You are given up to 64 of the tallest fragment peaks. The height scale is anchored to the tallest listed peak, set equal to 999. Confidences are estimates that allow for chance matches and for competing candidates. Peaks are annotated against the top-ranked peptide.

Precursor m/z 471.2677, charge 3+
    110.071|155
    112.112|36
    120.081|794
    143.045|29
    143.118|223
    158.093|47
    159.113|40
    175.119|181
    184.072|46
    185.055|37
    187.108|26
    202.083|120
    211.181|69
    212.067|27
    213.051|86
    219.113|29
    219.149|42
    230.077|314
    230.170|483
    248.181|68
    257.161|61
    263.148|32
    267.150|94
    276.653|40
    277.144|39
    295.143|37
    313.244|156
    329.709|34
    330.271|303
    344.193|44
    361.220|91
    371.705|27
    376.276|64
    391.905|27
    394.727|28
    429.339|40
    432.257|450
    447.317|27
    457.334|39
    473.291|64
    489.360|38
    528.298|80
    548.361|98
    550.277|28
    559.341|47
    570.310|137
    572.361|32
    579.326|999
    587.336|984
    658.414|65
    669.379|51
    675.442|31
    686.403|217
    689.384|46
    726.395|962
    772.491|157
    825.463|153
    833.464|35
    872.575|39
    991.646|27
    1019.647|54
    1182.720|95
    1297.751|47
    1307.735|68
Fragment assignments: 579.326 (y5), 587.336 (b3), 726.395 (y6), 120.081 (imm. F), 230.170 (intact tag), 432.257 (y4), 230.077 (b2), 686.403 (b4), 175.119 (y1), 825.463 (y7), 570.310 (b3-NH3), 202.083 (a2), 1182.720 (y8), 267.150 (internal-FF-CO), 361.220 (y3), 213.051 (b2-NH3), 473.291 (internal-DK[+229.1629]), 257.161 (y2-NH3), 669.379 (b4-NH3), 1297.751 (y9), 158.093 (y1-NH3), 559.341 (a3), 344.193 (y3-NH3), 159.113 (internal-SV-CO), 429.339 (internal-K[+229.1629]V-CO), 457.334 (internal-K[+229.1629]V), 295.143 (internal-FF), 572.361 (internal-DK[+229.1629]V), 219.113 (internal-FA), 212.067 (b2-H2O), 187.108 (internal-SV)
Proposed sequence: NDK[+229.1629]VFFASVR [secure]
Modified residues: a TMT 6/10/11-plex tag on K3
Chemical formula: C62[13C]4H103N16[15N]O17
Theoretical neutral mass: 1410.7822 Da
Precursor mass error: -0.7 ppm
Share of listed intensity explained: 75%
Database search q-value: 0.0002
Neutral mass: 1410.781 Da

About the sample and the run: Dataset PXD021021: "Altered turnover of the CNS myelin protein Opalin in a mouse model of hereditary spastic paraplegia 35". The sample under study is from Mus musculus. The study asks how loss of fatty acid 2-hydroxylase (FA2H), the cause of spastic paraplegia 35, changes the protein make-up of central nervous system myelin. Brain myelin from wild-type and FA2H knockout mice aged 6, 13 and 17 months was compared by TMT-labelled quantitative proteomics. Recorded for this sample: material: brain myelin; mixed conditions: wild type and FA2H knockout at 6, 13 and 17 months. Proteins were subjected to digestion with trypsin. Measurements were performed with LTQ Orbitrap Velos as the instrument. Where isotope peaks gave a fragment's charge, it was converted to its singly charged m/z.